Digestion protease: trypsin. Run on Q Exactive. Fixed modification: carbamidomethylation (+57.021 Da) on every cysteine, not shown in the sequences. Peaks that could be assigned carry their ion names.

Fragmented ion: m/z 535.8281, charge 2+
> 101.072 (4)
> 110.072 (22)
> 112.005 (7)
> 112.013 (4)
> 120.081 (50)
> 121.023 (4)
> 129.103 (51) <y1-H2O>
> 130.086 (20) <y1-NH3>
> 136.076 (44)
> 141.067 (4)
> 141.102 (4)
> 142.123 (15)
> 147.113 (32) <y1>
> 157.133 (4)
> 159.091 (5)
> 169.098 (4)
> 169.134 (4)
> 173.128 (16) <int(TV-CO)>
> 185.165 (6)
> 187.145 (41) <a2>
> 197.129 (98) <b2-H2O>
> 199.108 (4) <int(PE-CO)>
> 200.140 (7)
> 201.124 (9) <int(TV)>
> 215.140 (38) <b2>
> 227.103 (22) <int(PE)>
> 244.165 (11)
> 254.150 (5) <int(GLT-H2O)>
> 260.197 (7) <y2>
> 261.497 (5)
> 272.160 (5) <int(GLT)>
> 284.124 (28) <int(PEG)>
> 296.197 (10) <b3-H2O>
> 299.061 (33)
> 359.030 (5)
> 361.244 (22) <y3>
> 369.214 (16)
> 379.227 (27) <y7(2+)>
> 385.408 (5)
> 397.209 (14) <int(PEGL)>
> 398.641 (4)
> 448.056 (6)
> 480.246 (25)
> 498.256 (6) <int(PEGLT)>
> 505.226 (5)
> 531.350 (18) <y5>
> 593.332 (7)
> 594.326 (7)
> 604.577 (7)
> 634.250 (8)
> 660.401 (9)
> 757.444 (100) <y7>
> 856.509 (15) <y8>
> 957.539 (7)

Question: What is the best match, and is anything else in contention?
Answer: {"ITVPEGLTLK": 0.99}

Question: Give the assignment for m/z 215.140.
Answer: m/z 215.140: b2, the first 2 residues (IT), charge 1+.

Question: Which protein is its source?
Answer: Endolytic murein transglycosylase (mltG, S5ZUZ2, Treponema pedis), residues 110 to 119.

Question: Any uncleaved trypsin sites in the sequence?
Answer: Zero missed sites.